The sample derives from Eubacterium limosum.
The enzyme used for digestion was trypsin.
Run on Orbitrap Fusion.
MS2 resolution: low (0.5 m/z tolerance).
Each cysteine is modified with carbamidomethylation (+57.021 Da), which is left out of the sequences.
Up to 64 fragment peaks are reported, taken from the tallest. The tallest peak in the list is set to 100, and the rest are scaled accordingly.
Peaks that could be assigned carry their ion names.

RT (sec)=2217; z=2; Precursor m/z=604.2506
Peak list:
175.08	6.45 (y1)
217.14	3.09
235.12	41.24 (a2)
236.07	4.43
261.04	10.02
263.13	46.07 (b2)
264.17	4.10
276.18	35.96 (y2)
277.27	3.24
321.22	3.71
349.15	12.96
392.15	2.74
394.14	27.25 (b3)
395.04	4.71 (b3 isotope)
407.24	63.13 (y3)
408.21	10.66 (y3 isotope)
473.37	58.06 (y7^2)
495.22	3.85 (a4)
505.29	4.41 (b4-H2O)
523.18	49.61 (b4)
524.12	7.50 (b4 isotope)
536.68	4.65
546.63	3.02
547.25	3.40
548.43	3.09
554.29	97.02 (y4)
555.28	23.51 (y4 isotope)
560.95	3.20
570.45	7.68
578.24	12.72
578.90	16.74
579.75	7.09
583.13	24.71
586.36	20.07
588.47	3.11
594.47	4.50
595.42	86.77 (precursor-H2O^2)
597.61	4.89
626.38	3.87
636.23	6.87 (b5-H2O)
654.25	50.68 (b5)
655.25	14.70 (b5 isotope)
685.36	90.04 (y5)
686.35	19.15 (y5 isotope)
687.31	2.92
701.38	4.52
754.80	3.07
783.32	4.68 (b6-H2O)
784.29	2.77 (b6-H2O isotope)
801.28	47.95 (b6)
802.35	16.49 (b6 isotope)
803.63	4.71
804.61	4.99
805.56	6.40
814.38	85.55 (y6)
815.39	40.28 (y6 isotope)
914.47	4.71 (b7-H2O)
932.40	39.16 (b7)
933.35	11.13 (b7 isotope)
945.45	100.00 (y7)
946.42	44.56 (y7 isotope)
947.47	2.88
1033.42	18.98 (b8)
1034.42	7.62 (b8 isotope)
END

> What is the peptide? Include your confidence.
DFMEMFMTR (very strong, 99%)

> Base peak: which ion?
The m/z 945.45 peak is y7, meaning the last 7 residues (MEMFMTR), charge 1+.

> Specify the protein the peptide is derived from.
Nucleoside hydrolase (B2M23_17740, A0AAC9QX41), residues 298 to 306; the same sequence is also encoded elsewhere (other genes: 1).

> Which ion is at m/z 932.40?
m/z 932.40 is due to b7, that is, the first 7 residues (DFMEMFM), charge 1+.

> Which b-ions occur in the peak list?
b2, b3, b4, b5, b6, b7 and b8.